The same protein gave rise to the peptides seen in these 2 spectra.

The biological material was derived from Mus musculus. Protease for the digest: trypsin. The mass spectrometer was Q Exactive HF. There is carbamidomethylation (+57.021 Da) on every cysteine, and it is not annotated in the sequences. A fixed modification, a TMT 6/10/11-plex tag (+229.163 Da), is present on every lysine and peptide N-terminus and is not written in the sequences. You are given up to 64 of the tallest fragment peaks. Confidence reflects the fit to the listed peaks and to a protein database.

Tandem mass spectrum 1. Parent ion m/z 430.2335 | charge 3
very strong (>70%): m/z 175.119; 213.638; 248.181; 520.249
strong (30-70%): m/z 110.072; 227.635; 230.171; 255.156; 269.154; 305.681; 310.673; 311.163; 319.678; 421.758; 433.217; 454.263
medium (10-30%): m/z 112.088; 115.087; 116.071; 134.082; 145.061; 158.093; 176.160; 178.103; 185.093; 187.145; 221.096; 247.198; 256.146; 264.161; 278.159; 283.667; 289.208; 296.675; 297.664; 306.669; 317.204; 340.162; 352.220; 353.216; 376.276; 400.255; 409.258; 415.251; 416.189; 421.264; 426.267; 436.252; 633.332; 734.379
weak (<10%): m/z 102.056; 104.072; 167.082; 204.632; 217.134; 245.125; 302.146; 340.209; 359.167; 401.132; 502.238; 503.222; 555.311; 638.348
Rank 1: SHTTISGGGSR (prob. 0.99)
Annotation:
m/z 175.119: y1
m/z 433.217: y5
m/z 520.249: y6
m/z 633.332: y7
m/z 734.379: y8
m/z 317.204: b1
m/z 454.263: b2
m/z 227.635: b2++
m/z 555.311: b3
m/z 278.159: b3++
m/z 158.093: y1-NH3
m/z 245.125: y2-NH3
m/z 302.146: y3-NH3
m/z 359.167: y4-NH3
m/z 416.189: y5-NH3
m/z 502.238: y6-H2O
m/z 503.222: y6-NH3
m/z 436.252: b2-H2O
m/z 269.154: b3-H2O++
m/z 638.348: b4-H2O
m/z 319.678: b4-H2O++
m/z 289.208: a1
m/z 426.267: a2
m/z 145.061: int SG
m/z 340.162: int HTT
m/z 110.072: imm H
m/z 112.088: imm R-NH3
m/z 230.171: intact tag

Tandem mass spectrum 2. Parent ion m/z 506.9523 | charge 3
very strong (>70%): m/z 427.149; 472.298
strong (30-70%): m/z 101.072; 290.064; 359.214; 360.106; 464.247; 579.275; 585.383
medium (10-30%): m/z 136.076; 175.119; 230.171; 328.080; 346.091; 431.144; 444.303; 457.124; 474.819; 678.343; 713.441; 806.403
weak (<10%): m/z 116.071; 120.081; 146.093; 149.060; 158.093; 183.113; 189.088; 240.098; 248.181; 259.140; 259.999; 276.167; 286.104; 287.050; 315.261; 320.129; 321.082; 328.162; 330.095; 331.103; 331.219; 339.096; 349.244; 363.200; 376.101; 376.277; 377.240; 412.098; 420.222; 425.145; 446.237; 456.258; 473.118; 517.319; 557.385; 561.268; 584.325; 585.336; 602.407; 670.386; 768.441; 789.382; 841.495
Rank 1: ELLQQVDTSTR (prob. 0.99)
Annotation:
m/z 175.119: y1
m/z 276.167: y2
m/z 363.200: y3
m/z 464.247: y4
m/z 579.275: y5
m/z 678.343: y6
m/z 806.403: y7
m/z 359.214: b1
m/z 472.298: b2
m/z 585.383: b3
m/z 713.441: b4
m/z 841.495: b5
m/z 158.093: y1-NH3
m/z 259.140: y2-NH3
m/z 446.237: y4-H2O
m/z 561.268: y5-H2O
m/z 789.382: y7-NH3
m/z 331.219: a1
m/z 444.303: a2
m/z 557.385: a3
m/z 189.088: int TS
m/z 101.072: imm Q
m/z 230.171: intact tag

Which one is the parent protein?
Keratin, type II cytoskeletal 1 (KRT1, P04264, Homo sapiens).

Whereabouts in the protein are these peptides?
ELLQQVDTSTR (213-223), SHTTISGGGSR (508-518).

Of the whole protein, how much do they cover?
In residues: 22 of 644, or 3%.